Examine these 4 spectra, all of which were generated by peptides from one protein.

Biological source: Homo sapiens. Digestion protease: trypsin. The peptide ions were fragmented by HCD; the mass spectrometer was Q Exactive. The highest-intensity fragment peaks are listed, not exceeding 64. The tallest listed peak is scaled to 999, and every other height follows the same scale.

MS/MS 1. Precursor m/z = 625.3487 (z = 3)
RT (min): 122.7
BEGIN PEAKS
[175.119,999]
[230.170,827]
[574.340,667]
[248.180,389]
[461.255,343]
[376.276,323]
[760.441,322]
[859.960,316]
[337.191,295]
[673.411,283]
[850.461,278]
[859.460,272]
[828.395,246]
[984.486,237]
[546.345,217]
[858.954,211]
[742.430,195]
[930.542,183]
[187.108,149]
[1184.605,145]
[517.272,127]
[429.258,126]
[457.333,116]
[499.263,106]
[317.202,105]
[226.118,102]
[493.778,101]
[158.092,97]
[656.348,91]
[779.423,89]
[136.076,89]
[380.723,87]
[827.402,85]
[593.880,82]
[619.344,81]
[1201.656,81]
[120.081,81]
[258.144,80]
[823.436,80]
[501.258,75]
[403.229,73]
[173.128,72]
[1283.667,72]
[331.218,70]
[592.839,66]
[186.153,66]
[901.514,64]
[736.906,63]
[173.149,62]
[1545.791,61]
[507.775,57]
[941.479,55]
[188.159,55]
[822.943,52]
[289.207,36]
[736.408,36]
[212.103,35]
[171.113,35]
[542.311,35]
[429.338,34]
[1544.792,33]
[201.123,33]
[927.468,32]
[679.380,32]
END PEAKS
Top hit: (tmt)-SSGIVSLGVGDRNIDR [high, 99%]
Fragment ions: y1-17 (158.092) | GI internal (171.113) | SL-28 internal (173.128) | y1 (175.119) | VS internal (187.108) | SL internal (201.123) | tag ion (230.170) | SGI internal (258.144) | a1 (289.207) | b1 (317.202) | y5^2 (337.191) | y3 (403.229) | b3 (461.255) | y4-18 (499.263) | y9^2 (501.258) | y4 (517.272) | a4 (546.345) | b4 (574.340) | p-18^3 (619.344) | y5-17 (656.348) | b5 (673.411) | b12^2 (679.380) | b13^2 (736.408) | b13^2 iso1 (736.906) | b6-18 (742.430) | b6 (760.441) | y15^2 (779.423) | y7-17 (828.395) | b15^2 (850.461) | y8-17 (927.468) | b8 (930.542) | y9-17 (984.486) | y11-17 (1184.605) | b11 (1201.656) | y12-17 (1283.667)

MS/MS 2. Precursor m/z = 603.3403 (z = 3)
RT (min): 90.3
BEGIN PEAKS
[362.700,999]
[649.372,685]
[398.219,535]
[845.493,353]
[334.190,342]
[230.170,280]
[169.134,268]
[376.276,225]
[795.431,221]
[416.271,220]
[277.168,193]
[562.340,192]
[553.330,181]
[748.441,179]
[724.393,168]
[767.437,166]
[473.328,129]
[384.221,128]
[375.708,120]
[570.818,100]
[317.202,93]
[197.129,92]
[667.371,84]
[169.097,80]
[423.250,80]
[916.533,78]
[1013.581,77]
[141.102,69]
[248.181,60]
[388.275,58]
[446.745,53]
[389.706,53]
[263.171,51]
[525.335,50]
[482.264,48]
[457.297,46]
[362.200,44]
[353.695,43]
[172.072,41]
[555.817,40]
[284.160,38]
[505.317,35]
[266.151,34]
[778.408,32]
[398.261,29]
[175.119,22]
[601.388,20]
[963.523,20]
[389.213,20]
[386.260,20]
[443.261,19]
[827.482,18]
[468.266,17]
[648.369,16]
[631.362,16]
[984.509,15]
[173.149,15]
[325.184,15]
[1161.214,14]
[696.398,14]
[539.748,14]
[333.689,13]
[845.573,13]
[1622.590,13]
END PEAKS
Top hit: (tmt)-SVHNGAPAPVSGEK(tmt) [high, 99%]
Fragment ions: AP-28 internal (141.102) | AP internal (169.097) | PV-28 internal (169.134) | NG internal (172.072) | PV internal (197.129) | tag ion (230.170) | PAP internal (266.151) | b3^2 (277.168) | PVS internal (284.160) | b1 (317.202) | b4^2 (334.190) | b5-18^2 (353.695) | b5^2 (362.700) | y1 (376.276) | a2 (388.275) | b6-18^2 (389.213) | b6-17^2 (389.706) | b6^2 (398.219) | b2-18 (398.261) | b2 (416.271) | y6^2 (423.250) | b7^2 (446.745) | b8^2 (482.264) | y2 (505.317) | a3 (525.335) | b3 (553.330) | y3 (562.340) | y4-18 (631.362) | y4 (649.372) | b4 (667.371) | a5 (696.398) | b5 (724.393) | y5 (748.441) | a6 (767.437) | b6-17 (778.408) | b6 (795.431) | y6-18 (827.482) | y6 (845.493) | y7 (916.533) | b8 (963.523) | y8 (1013.581)

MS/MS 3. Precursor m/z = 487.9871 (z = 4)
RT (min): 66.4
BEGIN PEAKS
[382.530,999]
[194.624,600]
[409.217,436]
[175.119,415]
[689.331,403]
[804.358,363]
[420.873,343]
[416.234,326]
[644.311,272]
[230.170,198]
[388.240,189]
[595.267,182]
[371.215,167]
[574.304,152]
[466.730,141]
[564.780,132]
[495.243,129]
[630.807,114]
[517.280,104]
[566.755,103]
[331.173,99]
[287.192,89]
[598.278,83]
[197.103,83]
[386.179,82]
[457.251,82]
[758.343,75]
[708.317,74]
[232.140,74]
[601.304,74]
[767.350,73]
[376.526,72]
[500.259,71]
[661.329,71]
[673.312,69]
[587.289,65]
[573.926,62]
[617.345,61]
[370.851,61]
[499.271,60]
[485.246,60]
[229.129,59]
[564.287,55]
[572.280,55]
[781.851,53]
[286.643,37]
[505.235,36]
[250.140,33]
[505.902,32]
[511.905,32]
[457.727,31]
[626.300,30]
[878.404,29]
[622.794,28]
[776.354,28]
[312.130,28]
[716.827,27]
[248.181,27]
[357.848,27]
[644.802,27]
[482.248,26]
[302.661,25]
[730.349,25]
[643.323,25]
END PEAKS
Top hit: (tmt)-GETGDDGRDGVGSEGRR [high, 99%]
Fragment ions: y1 (175.119) | y3^2 (194.624) | tag ion (230.170) | y4-18^2 (250.140) | b1 (287.192) | y5^2 (302.661) | y6^2 (331.173) | y3-17 (371.215) | y11^3 (382.530) | GRDG internal (386.179) | y3 (388.240) | y8^2 (409.217) | b2 (416.234) | y12^3 (420.873) | y9-18^2 (457.727) | y9^2 (466.730) | b3-18 (499.271) | y4-17 (500.259) | y15^3 (511.905) | b3 (517.280) | y11-18^2 (564.287) | y11-17^2 (564.780) | b9^2 (566.755) | b4 (574.304) | y5-17 (587.289) | b10^2 (595.267) | y12^2 (630.807) | y6-18 (643.323) | y6-17 (644.311) | b11^2 (644.802) | b12^2 (673.312) | b5 (689.331) | b13-17^2 (708.317) | b13^2 (716.827) | y15-18^2 (758.343) | y15^2 (767.350) | b6 (804.358)

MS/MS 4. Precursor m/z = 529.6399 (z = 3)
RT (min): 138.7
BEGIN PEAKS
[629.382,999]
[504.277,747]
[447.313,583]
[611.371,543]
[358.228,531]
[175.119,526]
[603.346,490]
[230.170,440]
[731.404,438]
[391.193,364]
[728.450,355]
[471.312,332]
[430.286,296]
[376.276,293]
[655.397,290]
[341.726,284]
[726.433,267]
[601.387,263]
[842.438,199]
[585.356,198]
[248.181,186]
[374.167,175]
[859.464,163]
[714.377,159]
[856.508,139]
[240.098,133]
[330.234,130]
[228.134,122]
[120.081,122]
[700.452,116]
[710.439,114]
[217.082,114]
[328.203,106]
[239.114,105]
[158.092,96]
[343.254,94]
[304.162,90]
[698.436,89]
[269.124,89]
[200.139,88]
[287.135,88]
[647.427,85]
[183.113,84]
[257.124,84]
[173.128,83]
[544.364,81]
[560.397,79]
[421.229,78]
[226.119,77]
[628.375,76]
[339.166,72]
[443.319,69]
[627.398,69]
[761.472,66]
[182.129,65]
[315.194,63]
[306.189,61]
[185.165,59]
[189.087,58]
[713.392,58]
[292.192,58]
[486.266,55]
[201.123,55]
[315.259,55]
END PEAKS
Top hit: (tmt)-QLGTVQQVISER [high, 99%]
Fragment ions: y1-17 (158.092) | TV-28 internal (173.128) | y1 (175.119) | TV-18 internal (183.113) | SE-28 internal (189.087) | VQ-28 internal (200.139) | TV internal (201.123) | SE internal (217.082) | VQ internal (228.134) | tag ion (230.170) | QQ internal (257.124) | y2-17 (287.135) | y2 (304.162) | a1 (330.234) | b1 (358.228) | y3-17 (374.167) | y3 (391.193) | y7-18^2 (421.229) | a2 (443.319) | b2 (471.312) | y4-18 (486.266) | y4 (504.277) | a4 (601.387) | y5 (603.346) | b4-18 (611.371) | b4 (629.382) | a5 (700.452) | b5-18 (710.439) | y6-18 (713.392) | y6-17 (714.377) | b5 (728.450) | y6 (731.404) | y7-17 (842.438) | b6 (856.508) | y7 (859.464)

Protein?
Collagen alpha-3(VI) chain (COL6A3, P12111).